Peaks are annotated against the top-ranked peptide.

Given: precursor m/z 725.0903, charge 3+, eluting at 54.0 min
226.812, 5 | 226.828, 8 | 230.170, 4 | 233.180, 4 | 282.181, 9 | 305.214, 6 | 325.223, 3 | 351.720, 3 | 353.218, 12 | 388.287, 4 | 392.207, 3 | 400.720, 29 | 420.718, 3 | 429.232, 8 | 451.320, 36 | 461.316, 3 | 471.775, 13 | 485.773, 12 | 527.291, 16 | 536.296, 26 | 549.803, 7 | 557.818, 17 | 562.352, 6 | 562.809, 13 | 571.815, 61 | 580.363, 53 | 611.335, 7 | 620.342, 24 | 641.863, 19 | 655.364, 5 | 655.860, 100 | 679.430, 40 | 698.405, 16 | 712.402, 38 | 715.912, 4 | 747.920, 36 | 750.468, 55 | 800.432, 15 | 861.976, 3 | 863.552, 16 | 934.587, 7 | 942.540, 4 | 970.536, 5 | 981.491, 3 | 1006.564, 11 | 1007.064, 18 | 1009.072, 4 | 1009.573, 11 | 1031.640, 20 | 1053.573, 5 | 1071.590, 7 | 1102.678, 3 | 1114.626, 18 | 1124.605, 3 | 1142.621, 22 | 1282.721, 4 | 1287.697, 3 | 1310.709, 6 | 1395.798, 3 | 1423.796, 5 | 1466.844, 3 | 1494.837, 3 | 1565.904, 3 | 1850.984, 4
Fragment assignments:
| m/z | ion |
|---|---|
| 655.86 | b10++ |
| 571.82 | b8++ |
| 750.47 | y4+ |
| 580.36 | y2+ |
| 679.43 | y3+ |
| 712.40 | b11++ |
| 747.92 | b12++ |
| 451.32 | y1+ |
| 400.72 | b4++ |
| 536.30 | b7++ |
| 620.34 | b9++ |
| 1142.62 | b8+ |
| 1031.64 | y7+ |
| 1114.63 | a8+ |
| 527.29 | b7-H2O++ |
| 863.55 | y5+ |
| 800.43 | b4+ |
| 562.81 | b8-H2O++ |
| 485.77 | b6++ |
| 353.22 | int. APAI |
| 282.18 | int. PAI |
| 429.23 | b5++ |
| 934.59 | y6+ |
| 1071.59 | b7+ |
| 611.34 | b9-H2O++ |
| 562.35 | y2-H2O+ |
| 305.21 | cleaved tag |
| 1310.71 | b10+ |
| 970.54 | b6+ |
| 1053.57 | b7-H2O+ |
| 1423.80 | b11+ |
| 1282.72 | a10+ |
| 942.54 | a6+ |
| 1494.84 | b12+ |
| 1395.80 | a11+ |
| 420.72 | b5-NH3++ |
| 1102.68 | y8+ |
| 461.32 | b1+ |
| 1466.84 | a12+ |
| 392.21 | b4-NH3++ |
| 1124.61 | b8-H2O+ |
| 861.98 | b14++ |
Top candidate: (+304.21)-RSHDGLTAPAIAVEK(+304.21)
Reliability: 99%
Next best: none
Mods: a TMTpro tag on the N-terminus and a TMTpro tag on K15
Molecular formula: C83[13C]14H163N23[15N]4O28
Intensity explained: 82%
Bonds covered: 12 of 14
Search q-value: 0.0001
Source protein: Large ribosomal subunit protein bL32 (rpmF, Q6MLJ4)
Precursor neutral mass: 2172.249 Da
Residues the ladder does not order: S2-D4

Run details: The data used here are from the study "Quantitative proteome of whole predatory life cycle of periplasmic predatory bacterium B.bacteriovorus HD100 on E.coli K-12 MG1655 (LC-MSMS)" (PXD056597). The sample originates from Bdellovibrio bacteriovorus HD100. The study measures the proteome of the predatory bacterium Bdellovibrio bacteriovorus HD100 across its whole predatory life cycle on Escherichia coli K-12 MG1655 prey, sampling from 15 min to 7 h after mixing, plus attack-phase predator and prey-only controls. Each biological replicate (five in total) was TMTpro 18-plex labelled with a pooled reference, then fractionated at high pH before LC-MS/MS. Conditions of this sample: strain: HD100 and K-12 MG1655; material: cell pellet; genotype: wild type; medium: Ca/HEPES buffer. Proteins were digested with trypsin. Spectra from Orbitrap Fusion Lumos.